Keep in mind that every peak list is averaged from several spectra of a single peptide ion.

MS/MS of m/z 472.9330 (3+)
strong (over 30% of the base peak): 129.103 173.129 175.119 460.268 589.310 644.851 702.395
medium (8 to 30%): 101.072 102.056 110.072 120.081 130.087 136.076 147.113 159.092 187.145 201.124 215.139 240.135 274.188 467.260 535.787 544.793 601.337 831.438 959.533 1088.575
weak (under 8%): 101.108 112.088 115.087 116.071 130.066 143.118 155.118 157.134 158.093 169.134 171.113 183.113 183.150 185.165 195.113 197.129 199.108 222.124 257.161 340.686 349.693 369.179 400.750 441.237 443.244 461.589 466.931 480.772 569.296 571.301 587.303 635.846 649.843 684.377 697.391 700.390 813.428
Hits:
1. KSIEKELEWVR (0.99)
PTMs: none
Chemical formula: C64H105N17O19
Matched intensity: 55%
From protein: Energy-dependent translational throttle protein EttA (ettA, P0A9W3)
Location: 267-277
Organism: Escherichia coli
Residues whose order the peaks leave open: none
What each peak is:
173.13	internal SI-CO
175.12	y1
644.85	y10(2+)
589.31	y4
460.27	y3
702.40	y5
831.44	y6
201.12	internal SI
467.26	p-NH3(3+)
102.06	immonium E
1088.58	y8
959.53	y7
159.09	immonium W
274.19	y2
535.79	y8-H2O(2+)
544.79	y8(2+)
601.34	y9(2+)
635.85	y10-H2O(2+)
183.11	internal SI-H2O
813.43	y6-H2O
199.11	b2-NH3
571.30	y4-H2O
158.09	y1-NH3
257.16	y2-NH3
101.11	a1
441.24	b4-NH3
697.39	b6-H2O
222.12	y3-NH3(2+)
349.69	b6-NH3(2+)
443.24	y3-NH3
466.93	p-H2O(3+)
112.09	immonium R-NH3

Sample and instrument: Source species: Escherichia coli. Dissociation method: HCD.